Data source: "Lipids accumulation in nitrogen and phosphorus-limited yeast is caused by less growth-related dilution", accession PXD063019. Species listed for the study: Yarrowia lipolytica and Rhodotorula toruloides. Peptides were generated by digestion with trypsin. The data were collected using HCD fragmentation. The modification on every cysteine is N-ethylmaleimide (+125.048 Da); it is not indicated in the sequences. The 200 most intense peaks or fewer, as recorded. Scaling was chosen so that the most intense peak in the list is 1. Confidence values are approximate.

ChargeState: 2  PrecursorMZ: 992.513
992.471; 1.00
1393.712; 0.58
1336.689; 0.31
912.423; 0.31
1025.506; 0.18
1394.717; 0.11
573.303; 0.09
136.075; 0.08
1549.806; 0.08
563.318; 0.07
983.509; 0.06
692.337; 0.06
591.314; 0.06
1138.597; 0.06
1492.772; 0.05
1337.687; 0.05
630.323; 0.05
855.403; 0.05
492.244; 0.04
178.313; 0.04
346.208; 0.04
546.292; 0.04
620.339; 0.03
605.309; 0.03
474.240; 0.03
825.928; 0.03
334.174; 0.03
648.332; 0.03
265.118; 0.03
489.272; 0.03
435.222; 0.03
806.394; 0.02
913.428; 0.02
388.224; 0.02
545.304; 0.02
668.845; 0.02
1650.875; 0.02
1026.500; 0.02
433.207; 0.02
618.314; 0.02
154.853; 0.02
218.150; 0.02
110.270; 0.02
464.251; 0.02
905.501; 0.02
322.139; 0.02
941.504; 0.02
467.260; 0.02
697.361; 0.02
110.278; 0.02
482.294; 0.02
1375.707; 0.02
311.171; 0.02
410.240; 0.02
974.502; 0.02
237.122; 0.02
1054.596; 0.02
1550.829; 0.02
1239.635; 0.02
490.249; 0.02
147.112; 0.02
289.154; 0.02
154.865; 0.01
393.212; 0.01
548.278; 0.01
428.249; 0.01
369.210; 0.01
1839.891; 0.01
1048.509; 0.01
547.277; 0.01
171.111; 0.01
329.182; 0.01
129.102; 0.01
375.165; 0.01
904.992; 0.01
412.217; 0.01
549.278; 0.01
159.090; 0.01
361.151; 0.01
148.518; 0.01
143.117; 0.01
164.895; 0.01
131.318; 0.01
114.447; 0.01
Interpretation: GLYTGVGPTLIGYSMQGAAK, probability 99%
PTMs: none; Elemental formula: C89H142N22O27S; Calculated mass: 1983.0135 Da; Explained intensity: 64%; Bonds covered: 16 of 19; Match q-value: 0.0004; Precursor neutral mass: 1983.011 Da; Residues whose order the peaks leave open: G1-L2, M15-Q16, G17-A18
Peak labels: y1-H2O at 129.10; Y immonium at 136.08; a2 at 143.12; y1 at 147.11; b2 at 171.11; y2 at 218.15; int YT-CO at 237.12; int YT at 265.12; int GVGP at 311.17; int YTG at 322.14; y4-NH3 at 329.18; b3 at 334.17; y4 at 346.21; int GPTL at 369.21; b4 at 435.22; a5 at 464.25; b5-H2O at 474.24; int PTLIG at 482.29; b5 at 492.24; a6 at 563.32; b6-H2O at 573.30; b6 at 591.31; y6 at 605.31; a7 at 620.34; b7-H2O at 630.32; b7 at 648.33; y13++ at 668.85; y7 at 692.34; y14++ at 697.36; y17++ at 825.93; y8 at 855.40; y9 at 912.42; y9 13C at 913.43; b10-H2O at 941.50; parent-H2O++ at 983.51; y10 at 1025.51; y10 13C at 1026.50; b11-H2O at 1054.60; y11 at 1138.60; y12 at 1239.64; y13 at 1336.69; y13 13C at 1337.69; y14-H2O at 1375.71; y14 at 1393.71; y14 13C at 1394.72; y15 at 1492.77; y16 at 1549.81